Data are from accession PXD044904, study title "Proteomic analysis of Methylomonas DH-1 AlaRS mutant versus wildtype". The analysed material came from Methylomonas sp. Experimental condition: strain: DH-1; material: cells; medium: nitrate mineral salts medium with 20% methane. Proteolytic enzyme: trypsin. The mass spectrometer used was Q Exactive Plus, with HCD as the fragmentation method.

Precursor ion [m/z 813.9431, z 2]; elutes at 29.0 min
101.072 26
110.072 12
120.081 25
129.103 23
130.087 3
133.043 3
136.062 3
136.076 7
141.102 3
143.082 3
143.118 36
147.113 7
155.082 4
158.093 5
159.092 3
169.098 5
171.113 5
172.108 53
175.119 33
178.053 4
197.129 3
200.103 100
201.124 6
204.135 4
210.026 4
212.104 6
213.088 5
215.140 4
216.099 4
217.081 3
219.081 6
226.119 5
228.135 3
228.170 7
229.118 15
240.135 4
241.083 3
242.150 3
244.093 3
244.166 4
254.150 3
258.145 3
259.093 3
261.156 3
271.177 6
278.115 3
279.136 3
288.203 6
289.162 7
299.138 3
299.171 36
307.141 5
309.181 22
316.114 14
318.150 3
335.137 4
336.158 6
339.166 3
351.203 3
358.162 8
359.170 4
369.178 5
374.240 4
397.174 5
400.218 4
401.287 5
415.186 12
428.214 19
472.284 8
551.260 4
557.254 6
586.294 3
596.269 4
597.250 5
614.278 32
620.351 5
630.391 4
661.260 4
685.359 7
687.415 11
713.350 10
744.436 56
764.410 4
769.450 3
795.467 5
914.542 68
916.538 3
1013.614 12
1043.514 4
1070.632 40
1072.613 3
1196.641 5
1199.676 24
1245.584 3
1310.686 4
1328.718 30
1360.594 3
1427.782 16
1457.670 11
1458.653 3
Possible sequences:
  (+57.02)-AAVEEGVVAGGGTALIR - 0.70
  something else - 0.30
Measured neutral mass: 1625.872 Da
Fragment matches: 200.103 [b2] | 914.542 [y10] | 744.436 [y8] | 172.108 [a2] | 1070.632 [y12] | 143.118 [internal AV-CO] | 299.171 [b3] | 175.119 [y1] | 614.278 [b6] | 1328.718 [y14] | 101.072 [a1] | 1199.676 [y13] | 428.214 [b4] | 1427.782 [y15] | 229.118 [internal VE] | 316.114 [internal EEG] | 415.186 [internal VEEG] | 1013.614 [y11] | 687.415 [y7] | 713.350 [b7] | 358.162 [internal VEE] | 557.254 [b5] | 271.177 [a3] | 288.203 [y2] | 201.124 [internal VE-CO] | 401.287 [y3] | 171.113 [internal AV] | 158.093 [y1-NH3] | 596.269 [b6-H2O] | 630.391 [y6] | 216.099 [internal GGT] | 400.218 [a4] | 259.093 [internal EE] | 241.083 [internal EE-H2O] | 228.135 [internal VAG]